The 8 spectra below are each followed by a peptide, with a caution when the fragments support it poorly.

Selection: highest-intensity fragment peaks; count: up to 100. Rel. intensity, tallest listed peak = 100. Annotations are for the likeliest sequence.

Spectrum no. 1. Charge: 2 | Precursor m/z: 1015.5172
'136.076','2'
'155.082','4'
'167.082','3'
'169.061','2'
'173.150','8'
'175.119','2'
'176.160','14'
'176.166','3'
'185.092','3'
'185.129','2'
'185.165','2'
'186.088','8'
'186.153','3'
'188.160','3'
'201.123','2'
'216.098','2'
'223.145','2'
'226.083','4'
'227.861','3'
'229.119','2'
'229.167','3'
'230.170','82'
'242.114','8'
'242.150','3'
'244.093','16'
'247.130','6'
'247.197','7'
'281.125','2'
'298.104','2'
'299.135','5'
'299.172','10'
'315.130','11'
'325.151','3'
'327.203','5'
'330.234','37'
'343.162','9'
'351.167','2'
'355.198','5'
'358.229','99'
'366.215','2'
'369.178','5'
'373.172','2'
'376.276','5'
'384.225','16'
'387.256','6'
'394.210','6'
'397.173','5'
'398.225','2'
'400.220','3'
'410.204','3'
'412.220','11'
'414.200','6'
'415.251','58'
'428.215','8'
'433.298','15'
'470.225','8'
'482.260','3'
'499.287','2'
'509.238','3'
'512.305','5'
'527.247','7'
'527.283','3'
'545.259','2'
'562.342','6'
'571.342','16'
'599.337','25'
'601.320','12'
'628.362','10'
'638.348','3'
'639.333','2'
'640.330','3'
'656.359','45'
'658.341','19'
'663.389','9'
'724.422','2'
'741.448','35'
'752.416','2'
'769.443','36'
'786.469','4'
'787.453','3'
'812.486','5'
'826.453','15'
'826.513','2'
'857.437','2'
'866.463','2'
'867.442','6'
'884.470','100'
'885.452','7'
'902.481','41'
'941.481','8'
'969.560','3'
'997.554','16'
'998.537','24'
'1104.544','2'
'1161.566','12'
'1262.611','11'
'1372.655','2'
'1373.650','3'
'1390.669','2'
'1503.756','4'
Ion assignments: y1 +K[TMT6plex] (376.276), y2 +G (433.298), y3 +E (562.342), y4 +T (663.389), y5 +Y (826.453), y6 +D (941.481), y7 +Y (1104.544), y8 +G (1161.566), y9 +T (1262.611), y10 +Q (1390.669), y11 +L (1503.756), b2 +IA (185.129), b3 +N (299.172), b4 +E (428.215), b5 +V (527.283), y10-H2O (1372.655), y10-NH3 (1373.650), y13-H2O^2+ (857.437), b4-H2O (410.204), a4 (400.220), a5 (499.287), imm Y (136.076), whole tag (230.170)
First choice: IANEVLQTGYDYTEGK[TMT6plex], probability 90%
Matched intensity: 20%; Species: Drosophila melanogaster; Observed mass: 2029.020 Da

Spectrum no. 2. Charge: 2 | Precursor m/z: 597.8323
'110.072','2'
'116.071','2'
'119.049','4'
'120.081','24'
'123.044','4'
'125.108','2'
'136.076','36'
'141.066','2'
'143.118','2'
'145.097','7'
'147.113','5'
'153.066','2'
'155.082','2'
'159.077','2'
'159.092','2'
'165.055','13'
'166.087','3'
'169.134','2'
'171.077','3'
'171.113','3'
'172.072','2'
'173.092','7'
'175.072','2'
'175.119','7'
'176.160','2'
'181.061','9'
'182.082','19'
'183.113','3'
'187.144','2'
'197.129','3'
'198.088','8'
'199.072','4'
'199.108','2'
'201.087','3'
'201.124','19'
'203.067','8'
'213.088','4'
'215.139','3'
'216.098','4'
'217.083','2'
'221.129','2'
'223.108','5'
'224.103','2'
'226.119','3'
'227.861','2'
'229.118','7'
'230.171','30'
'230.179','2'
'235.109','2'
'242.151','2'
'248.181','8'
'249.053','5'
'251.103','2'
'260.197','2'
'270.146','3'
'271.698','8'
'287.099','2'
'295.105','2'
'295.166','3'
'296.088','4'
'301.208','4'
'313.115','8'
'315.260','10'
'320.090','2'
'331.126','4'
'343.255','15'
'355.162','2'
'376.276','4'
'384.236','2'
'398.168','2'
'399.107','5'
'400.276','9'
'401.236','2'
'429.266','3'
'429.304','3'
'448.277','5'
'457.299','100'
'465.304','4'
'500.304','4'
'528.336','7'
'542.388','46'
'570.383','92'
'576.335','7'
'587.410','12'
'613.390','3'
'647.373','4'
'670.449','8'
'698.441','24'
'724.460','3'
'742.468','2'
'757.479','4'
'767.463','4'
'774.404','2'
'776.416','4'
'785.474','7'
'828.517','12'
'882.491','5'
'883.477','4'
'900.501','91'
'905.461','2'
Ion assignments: y1 +Y (182.082), y2 +I (295.166), b1 +[TMT6plex]-L (343.255), b2 +G (400.276), b3 +G (457.299), b4 +I (570.383), b5 +Q (698.441), b6 +S (785.474), b7 +D (900.501), b6-H2O (767.463), b7-H2O (882.491), b7-NH3 (883.477), a1 (315.260), a3 (429.304), a4 (542.388), a5 (670.449), a6 (757.479), GI-CO internal (143.118), GI internal (171.113), SD-CO internal (175.072), QS-H2O internal (198.088), DI-CO internal (201.124), SD internal (203.067), QS internal (216.098), DI internal (229.118), IQ internal (242.151), QSD-H2O internal (313.115), QSD internal (331.126), imm Y (136.076), whole tag (230.171)
First choice: [TMT6plex]-LGGIQSDIY, probability 99%
Matched intensity: 67%; Species: Drosophila melanogaster; Observed mass: 1193.650 Da

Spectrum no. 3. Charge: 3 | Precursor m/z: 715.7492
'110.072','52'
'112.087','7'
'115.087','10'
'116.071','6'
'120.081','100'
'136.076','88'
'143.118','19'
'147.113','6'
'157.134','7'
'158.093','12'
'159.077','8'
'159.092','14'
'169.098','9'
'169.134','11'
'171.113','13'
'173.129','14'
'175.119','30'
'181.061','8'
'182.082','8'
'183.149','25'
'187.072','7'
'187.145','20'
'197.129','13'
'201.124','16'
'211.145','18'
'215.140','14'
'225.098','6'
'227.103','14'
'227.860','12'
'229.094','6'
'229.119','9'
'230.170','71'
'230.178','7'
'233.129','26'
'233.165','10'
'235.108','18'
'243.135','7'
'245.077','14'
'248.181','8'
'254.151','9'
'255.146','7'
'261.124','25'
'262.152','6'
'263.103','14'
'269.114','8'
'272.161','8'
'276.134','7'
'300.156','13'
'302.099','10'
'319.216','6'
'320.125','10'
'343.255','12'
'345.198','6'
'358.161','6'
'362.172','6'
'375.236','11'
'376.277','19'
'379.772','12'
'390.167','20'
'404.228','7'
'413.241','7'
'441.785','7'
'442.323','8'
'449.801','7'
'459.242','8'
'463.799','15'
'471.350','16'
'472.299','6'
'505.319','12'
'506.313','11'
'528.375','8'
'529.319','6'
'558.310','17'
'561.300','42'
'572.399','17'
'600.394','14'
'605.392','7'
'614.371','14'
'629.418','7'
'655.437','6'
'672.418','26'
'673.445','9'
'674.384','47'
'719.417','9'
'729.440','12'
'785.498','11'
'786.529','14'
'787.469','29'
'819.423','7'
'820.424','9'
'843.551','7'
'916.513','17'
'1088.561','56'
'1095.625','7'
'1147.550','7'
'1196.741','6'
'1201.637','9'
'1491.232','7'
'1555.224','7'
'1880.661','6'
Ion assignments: y1 +R (175.119), y2 +S (262.152), y3 +I (375.236), y5 +GE (561.300), y6 +L (674.384), y7 +I (787.469), y8 +E (916.513), y10 +GD (1088.561), y11 +L (1201.637), b2 +K[TMT6plex]L (471.350), b3 +T (572.399), b4 +T (673.445), b5 +L (786.529), b6 +G (843.551), y1-NH3 (158.093), b4-H2O (655.437), b7-H2O^2+ (463.799), TLG-H2O internal (254.151), TLG internal (272.161), LGE internal (300.156), GDE internal (302.099), DEI internal (358.161), EILG internal (413.241), imm R-NH3 (112.087), whole tag (230.170)
First choice: K[TMT6plex]LTTLGTLGDEILGEISR, probability 98%
Matched intensity: 32%; Observed mass: 2144.226 Da

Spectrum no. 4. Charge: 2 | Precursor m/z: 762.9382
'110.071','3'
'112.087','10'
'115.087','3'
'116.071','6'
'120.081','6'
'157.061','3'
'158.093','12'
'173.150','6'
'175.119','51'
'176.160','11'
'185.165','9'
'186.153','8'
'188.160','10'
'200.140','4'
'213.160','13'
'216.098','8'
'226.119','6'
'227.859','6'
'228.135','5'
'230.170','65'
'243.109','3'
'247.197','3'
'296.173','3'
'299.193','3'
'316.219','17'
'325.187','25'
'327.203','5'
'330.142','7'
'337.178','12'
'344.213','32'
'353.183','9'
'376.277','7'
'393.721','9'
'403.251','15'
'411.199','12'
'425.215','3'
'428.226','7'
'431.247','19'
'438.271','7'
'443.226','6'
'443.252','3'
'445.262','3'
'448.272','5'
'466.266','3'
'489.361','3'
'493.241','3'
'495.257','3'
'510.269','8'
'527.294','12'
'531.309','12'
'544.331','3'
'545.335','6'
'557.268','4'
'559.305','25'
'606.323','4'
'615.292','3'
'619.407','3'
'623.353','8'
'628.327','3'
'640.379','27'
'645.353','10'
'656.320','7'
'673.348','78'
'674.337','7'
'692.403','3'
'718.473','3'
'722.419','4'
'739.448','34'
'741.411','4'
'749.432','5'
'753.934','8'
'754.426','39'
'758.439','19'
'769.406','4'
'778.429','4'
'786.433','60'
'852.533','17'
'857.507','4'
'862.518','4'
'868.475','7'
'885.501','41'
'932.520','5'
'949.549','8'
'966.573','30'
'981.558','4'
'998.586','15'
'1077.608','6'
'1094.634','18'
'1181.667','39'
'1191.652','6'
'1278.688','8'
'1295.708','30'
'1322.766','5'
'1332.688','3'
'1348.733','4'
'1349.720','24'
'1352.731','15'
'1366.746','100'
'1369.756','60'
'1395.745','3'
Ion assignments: y1 +R (175.119), y4 +D[Dehydrated]GV (428.226), y5 +V (527.294), y6 +L (640.379), y7 +V (739.448), y8 +I (852.533), y9 +N (966.573), y10 +Q (1094.634), y11 +S (1181.667), b1 +[TMT6plex]-N (344.213), b2 +S (431.247), b3 +Q (559.305), b4 +N (673.348), b5 +I (786.433), b6 +V (885.501), b7 +L (998.586), y1-NH3 (158.093), y4-NH3 (411.199), y5-NH3 (510.269), y6-NH3 (623.353), y7-NH3 (722.419), y9-NH3 (949.549), y10-NH3 (1077.608), b4-NH3 (656.320), b5-NH3 (769.406), b6-NH3 (868.475), b7-NH3 (981.558), a1 (316.219), a2 (403.251), a3 (531.309), a4 (645.353), a5 (758.439), a6 (857.507), prec-H2O^2+ (753.934), prec-NH3^2+ (754.426), IV-CO internal (185.165), NI-CO internal (200.140), IV internal (213.160), SQ internal (216.098), NI internal (228.135), QN internal (243.109), NIV internal (327.203), SQN internal (330.142), VD[Dehydrated]GV internal (353.183), SQNI internal (443.226), imm R-NH3 (112.087), whole tag (230.170)
First choice: [TMT6plex]-NSQNIVLVD[Dehydrated]GVR, probability 60%
Observed mass: 1523.862 Da

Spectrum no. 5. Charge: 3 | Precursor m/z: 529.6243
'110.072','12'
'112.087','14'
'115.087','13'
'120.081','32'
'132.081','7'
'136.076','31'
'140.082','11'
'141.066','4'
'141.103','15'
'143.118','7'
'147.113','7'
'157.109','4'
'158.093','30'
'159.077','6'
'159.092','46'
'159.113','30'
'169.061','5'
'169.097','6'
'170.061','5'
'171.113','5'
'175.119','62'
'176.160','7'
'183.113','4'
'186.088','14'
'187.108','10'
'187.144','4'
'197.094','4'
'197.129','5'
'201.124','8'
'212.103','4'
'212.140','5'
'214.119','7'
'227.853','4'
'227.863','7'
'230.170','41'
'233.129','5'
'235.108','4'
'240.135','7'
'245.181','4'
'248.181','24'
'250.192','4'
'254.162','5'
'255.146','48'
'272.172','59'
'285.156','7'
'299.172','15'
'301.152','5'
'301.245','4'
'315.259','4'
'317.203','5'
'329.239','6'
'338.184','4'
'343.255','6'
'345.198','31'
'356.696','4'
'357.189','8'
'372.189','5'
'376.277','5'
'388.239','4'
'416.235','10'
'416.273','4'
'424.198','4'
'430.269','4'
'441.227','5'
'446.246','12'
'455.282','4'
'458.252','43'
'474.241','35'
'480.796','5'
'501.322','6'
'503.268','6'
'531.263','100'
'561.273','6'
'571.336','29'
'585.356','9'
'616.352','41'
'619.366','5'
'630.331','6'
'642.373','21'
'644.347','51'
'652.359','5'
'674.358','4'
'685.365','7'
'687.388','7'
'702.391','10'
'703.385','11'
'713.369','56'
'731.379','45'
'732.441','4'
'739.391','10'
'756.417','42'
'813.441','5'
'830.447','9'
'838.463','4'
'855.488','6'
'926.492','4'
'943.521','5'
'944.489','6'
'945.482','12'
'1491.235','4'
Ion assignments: y1 +R (175.119), y2 +P (272.172), y3 +W (458.252), y4 +L (571.336), y5 +A (642.373), y6 +N (756.417), y7 +V (855.488), b1 +[TMT6plex]-D (345.198), b2 +E (474.241), b3 +G (531.263), b4 +I (644.347), b5 +S (731.379), b6 +V (830.447), b7 +N (944.489), y1-H2O (157.109), y1-NH3 (158.093), y2-H2O (254.162), y2-NH3 (255.146), y3-NH3 (441.227), y6-NH3 (739.391), y7-NH3 (838.463), b5-H2O (713.369), a1 (317.203), a2 (446.246), a3 (503.268), a4 (616.352), a5 (703.385), GI-CO internal (143.118), SV-CO internal (159.113), SV-H2O internal (169.097), GI internal (171.113), IS-H2O internal (183.113), NA internal (186.088), SV internal (187.108), IS internal (201.124), VN internal (214.119), VNA internal (285.156), NAL internal (299.172), SVN internal (301.152), SVNA internal (372.189), imm R-NH3 (112.087), imm W (159.092), whole tag (230.170)
First choice: [TMT6plex]-DEGISVNALWPR picked at isotope +1, probability 99%
Matched intensity: 71%; Species: Drosophila melanogaster; Observed mass: 1585.851 Da (M+1 peak)

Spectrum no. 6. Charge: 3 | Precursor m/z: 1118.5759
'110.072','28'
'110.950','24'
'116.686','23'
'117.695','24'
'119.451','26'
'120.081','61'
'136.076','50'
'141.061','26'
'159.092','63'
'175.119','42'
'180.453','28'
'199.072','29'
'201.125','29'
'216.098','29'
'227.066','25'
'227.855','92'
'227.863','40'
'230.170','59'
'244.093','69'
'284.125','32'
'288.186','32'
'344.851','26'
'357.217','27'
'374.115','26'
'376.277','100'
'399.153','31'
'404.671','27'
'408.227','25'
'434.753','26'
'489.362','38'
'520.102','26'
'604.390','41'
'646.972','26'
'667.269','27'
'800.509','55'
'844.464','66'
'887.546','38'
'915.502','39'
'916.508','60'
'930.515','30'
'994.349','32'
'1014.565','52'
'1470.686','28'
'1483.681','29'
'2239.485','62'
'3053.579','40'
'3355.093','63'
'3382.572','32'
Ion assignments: y1 +K[TMT6plex] (376.277), y2 +I (489.362), y3 +D (604.390), y5 +PV (800.509), y6 +S (887.546), b6 (844.464), b7 +A (915.502), b8 +V (1014.565), imm F (120.081), whole tag (230.170), b7 M+1 (916.508)
First choice: [TMT6plex]-VIAESDAVQDFLTDTEDDISASPVDIK[TMT6plex] picked at isotope +2, probability 90%
Matched intensity: 32%; Species: Drosophila melanogaster; Observed mass: 3352.706 Da (M+2 peak)

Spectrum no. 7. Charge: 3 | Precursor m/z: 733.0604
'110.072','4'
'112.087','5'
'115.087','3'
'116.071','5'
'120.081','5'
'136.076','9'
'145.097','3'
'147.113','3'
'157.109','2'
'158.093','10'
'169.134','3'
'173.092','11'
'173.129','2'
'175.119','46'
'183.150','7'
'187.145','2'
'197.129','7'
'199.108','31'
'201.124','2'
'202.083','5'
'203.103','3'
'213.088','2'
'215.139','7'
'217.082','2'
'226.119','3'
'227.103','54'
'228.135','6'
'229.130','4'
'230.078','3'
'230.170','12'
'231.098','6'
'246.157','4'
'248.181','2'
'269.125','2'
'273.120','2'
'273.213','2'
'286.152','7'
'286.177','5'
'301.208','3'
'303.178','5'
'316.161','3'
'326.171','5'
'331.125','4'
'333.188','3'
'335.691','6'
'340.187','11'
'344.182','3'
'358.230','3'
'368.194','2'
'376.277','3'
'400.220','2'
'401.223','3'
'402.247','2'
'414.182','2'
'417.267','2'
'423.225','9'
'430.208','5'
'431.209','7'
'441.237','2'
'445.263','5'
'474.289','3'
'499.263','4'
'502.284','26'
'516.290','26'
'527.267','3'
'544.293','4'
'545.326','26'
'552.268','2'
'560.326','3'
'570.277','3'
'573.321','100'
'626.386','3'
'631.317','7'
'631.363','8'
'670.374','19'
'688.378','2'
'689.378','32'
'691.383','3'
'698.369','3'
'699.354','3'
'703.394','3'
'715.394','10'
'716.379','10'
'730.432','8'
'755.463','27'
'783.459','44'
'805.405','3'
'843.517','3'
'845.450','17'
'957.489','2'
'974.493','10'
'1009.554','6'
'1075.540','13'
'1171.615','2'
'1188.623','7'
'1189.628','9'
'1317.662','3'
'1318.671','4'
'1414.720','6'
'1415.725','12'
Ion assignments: y1 +R (175.119), y2 +Q (303.178), y3 +V (402.247), y4 +N (516.290), y5 +D (631.317), y5^2+ (316.161), y7 +IT (845.450), y7^2+ (423.225), y8 +E (974.493), y9 +T (1075.540), y10 +L (1188.623), y11 +E (1317.662), y12 +P (1414.720), b1 +[TMT6plex]-A (301.208), b2 +G (358.230), b3 +S (445.263), b4 +G (502.284), b5 +A (573.321), b6 +P (670.374), b7 +I (783.459), b9 +PE (1009.554), y1-H2O (157.109), y1-NH3 (158.093), y2-NH3 (286.152), y4-NH3 (499.263), y12-NH3^2+ (699.354), a1 (273.213), a3 (417.267), a4 (474.289), a5 (545.326), a7 (755.463), LT-CO internal (187.145), LT-H2O internal (197.129), PE-CO internal (199.108), GSG internal (202.083), TE-CO internal (203.103), TE-H2O internal (213.088), LT internal (215.139), TD internal (217.082), GAP internal (226.119), PE internal (227.103), VQ internal (228.135), DN internal (230.078), TE internal (231.098), GSGA internal (273.120), ELT-H2O internal (326.171), TDN internal (331.125), IPE internal (340.187), ELT internal (344.182), PELT internal (441.237), PELTE internal (570.277), imm R-NH3 (112.087), whole tag (230.170), y10 M+1 (1189.628), y11 M+1 (1318.671)
First choice: [TMT6plex]-AGSGAPIPELTEITDNVQR, probability 99%
Matched intensity: 74%; Observed mass: 2196.159 Da

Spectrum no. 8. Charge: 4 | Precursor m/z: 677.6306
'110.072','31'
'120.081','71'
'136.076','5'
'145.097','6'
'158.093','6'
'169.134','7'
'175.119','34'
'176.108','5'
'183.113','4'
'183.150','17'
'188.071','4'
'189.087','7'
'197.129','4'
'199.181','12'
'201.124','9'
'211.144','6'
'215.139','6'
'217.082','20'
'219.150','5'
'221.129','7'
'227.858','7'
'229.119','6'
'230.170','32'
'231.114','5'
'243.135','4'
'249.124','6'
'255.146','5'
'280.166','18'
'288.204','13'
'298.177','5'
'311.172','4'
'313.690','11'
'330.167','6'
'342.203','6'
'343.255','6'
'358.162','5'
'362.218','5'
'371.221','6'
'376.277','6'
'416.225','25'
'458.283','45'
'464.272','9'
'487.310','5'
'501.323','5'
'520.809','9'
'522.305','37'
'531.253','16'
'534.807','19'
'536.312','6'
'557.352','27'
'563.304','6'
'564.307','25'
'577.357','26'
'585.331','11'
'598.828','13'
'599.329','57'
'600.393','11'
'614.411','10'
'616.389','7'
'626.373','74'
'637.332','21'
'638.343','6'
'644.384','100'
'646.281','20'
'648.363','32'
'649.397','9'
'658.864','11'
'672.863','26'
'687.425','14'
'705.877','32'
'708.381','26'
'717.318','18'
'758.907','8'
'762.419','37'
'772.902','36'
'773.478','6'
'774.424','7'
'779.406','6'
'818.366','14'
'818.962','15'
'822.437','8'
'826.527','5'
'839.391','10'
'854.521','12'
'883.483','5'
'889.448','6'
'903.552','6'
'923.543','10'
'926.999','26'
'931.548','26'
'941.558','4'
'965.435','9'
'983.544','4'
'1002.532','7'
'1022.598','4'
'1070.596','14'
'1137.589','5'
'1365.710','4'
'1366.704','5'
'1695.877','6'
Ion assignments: y1 +R (175.119), y4 +TFV (522.305), y5 +D (637.332), y7 +SD (839.391), y8^2+ +K[TMT6plex] (598.828), y9^2+ +V (648.363), y10^2+ +D (705.877), y11^2+ +I (762.419), y12^2+ +I (818.962), y13^2+ +E (883.483), y14^2+ +S (926.999), y15^2+ +I (983.544), b1 +[TMT6plex]-L (343.255), b2 +D (458.283), b3 +V (557.352), b4 +S (644.384), b6 +PI (854.521), b7 +S (941.558), b8 +E (1070.596), y1-NH3 (158.093), b4-H2O (626.373), b7-H2O (923.543), a4 (616.389), a6 (826.527), IS-H2O internal (183.113), PI-CO internal (183.150), SE-CO internal (189.087), IS internal (201.124), PI internal (211.144), EI-CO internal (215.139), SE internal (217.082), TF-CO internal (221.129), ID internal (229.119), TF-H2O internal (231.114), EI internal (243.135), TF internal (249.124), SPI-H2O internal (280.166), SPI internal (298.177), ISE internal (330.167), IID internal (342.203), imm F (120.081), whole tag (230.170), y8^2+ M+1 (599.329)
First choice: [TMT6plex]-LDVSPISEIIDVK[TMT6plex]SDDTFVR picked at isotope +1, probability 99%
Matched intensity: 59%; Species: Drosophila melanogaster; Observed mass: 2706.493 Da (M+1 peak)

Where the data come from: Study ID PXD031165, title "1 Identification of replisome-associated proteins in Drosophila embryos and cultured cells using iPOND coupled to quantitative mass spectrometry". The sample was sourced from Drosophila melanogaster. iPOND (isolation of proteins on nascent DNA) coupled to TMT quantitative proteomics was used to identify replication fork-associated proteins in post-MZT Drosophila embryos and cultured S2 cells. EdU pulse-labelled samples were compared with thymidine chase controls across biological replicates multiplexed in one TMT experiment per system. The sample: extract: iPOND streptavidin pull-down of EdU-labelled nascent chromatin; multiplexed conditions: EdU pulse and thymidine chase replicates. Enzyme: trypsin. The data were collected using HCD fragmentation.